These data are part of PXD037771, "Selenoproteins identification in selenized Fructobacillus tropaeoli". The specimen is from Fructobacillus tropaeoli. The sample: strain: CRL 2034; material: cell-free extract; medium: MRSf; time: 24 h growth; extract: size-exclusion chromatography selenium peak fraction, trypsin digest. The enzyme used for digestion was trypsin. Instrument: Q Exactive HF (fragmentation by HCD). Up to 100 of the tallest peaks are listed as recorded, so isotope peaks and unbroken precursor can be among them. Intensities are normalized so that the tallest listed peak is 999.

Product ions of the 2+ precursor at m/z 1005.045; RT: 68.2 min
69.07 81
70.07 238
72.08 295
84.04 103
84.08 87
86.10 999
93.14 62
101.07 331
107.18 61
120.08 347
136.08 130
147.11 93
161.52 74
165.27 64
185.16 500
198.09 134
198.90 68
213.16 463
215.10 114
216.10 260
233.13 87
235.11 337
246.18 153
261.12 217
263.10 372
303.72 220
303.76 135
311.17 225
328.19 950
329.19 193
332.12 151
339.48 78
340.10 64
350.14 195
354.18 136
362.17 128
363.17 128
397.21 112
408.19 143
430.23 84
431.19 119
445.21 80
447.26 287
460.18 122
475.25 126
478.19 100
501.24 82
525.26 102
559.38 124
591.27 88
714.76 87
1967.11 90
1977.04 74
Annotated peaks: 147.11 y1 +K, 246.18 y2 +V, 559.38 y5 +SLL, 213.16 b2 +IV, 328.19 b3 +D, 475.25 b4 +F, 185.16 a2, 447.26 a4, 198.09 internal SQ-H2O, 215.10 internal VD, 216.10 internal SQ, 233.13 internal PY-CO, 235.11 internal FS, 261.12 internal PY, 263.10 internal DF, 332.12 internal DFS-H2O, 350.14 internal DFS, 354.18 internal PAGQ, 362.17 internal VDF, 363.17 internal FSQ, 408.19 internal PYF, 478.19 internal DFSQ, 70.07 immonium P, 72.08 immonium V, 84.04 immonium Q-NH3, 84.08 immonium K-NH3, 86.10 immonium L/I, 101.07 immonium Q, 120.08 immonium F, 136.08 immonium Y, 329.19 b3 iso1
Top candidate: IVDFSQPYFPAGQSLLVK
Chance of being right: 0.90
Mods: none
Matched intensity: 78%
Bond coverage: 6 of 17
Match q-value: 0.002
Measured neutral mass: 2008.075 Da